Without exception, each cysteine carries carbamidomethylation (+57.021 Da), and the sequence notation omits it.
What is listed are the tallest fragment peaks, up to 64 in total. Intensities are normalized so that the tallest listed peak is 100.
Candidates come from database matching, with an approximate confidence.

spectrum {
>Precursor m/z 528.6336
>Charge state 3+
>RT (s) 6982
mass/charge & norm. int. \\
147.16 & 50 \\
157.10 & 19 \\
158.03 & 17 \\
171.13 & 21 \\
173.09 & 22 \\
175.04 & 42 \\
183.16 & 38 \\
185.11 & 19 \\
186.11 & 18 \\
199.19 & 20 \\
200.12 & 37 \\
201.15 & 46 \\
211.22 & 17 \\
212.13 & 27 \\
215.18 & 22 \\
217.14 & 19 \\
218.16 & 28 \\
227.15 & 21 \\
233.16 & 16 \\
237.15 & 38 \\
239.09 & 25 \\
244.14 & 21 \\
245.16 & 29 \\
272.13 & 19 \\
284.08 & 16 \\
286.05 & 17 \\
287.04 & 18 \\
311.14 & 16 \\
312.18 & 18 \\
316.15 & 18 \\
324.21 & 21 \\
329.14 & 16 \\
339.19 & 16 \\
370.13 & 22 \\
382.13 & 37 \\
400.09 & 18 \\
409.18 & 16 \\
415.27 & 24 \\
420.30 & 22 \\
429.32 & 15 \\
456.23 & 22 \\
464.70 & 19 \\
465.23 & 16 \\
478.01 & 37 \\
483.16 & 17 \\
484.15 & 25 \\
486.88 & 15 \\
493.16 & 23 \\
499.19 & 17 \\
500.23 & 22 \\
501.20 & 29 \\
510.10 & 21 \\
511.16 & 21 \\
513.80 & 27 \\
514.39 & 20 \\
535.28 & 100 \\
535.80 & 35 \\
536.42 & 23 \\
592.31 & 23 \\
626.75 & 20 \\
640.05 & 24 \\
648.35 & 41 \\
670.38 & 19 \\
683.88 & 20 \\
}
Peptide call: (+43.01)-RVAEALRDDLLAAK
Match confidence: 45%
Neutral mass: 1582.879 Da
Peak labels: {"147.16": "y1", "218.16": "y2", "200.12": "b1", "370.13": "b3", "499.19": "b4", "420.30": "b7^2", "478.01": "b8^2", "535.28": "b9^2", "648.35": "b11^2", "683.88": "b12^2 or y13-18^2"}

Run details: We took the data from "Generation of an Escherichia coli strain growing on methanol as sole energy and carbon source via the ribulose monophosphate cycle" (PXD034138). Derived from Escherichia coli. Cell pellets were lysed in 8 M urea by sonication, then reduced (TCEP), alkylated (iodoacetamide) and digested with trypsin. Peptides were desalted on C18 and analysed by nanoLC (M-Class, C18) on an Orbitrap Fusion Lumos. Conditions of this sample: material: cells. Digestion protease: trypsin. Mass spectrometer used: Orbitrap Fusion Lumos. Fragment m/z values are accurate only to about 0.5.